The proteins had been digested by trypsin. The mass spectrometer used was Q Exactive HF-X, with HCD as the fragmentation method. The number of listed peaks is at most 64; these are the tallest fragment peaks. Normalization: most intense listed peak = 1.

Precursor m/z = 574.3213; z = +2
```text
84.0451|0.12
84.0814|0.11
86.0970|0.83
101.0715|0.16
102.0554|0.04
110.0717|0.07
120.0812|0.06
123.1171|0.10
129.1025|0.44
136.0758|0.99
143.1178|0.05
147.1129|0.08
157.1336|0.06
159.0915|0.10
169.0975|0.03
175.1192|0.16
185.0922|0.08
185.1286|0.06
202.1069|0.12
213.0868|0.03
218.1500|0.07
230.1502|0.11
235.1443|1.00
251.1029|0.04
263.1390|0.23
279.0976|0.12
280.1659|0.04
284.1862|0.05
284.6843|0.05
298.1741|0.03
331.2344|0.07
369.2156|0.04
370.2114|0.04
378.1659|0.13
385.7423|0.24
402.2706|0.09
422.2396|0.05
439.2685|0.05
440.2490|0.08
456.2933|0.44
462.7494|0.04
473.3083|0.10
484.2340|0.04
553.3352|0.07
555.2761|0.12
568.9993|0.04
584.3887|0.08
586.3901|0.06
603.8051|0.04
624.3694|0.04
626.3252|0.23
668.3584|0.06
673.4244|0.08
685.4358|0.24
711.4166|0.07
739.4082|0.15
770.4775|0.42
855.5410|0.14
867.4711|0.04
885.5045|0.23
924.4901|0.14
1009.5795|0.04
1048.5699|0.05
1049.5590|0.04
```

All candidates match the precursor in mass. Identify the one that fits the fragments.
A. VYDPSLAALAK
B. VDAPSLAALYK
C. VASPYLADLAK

A

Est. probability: 99%
Interpreted peaks:
84.0814 → imm. K-17
86.0970 → imm. L/I
129.1025 → y1-18
136.0758 → imm. Y
147.1129 → y1
157.1336 → int(LA-28)
185.0922 → int(PS)
185.1286 → int(LA)
213.0868 → int(DP)
218.1500 → y2
235.1443 → a2
251.1029 → int(YD-28)
263.1390 → b2
279.0976 → int(YD)
280.1659 → int(PSL-18)
298.1741 → int(PSL)
331.2344 → y3
369.2156 → int(PSLA)
378.1659 → b3
385.7423 → y8^2+
402.2706 → y4
440.2490 → int(PSLAA)
473.3083 → y5
553.3352 → int(PSLAAL)
586.3901 → y6
673.4244 → y7
770.4775 → y8
885.5045 → y9
1048.5699 → y10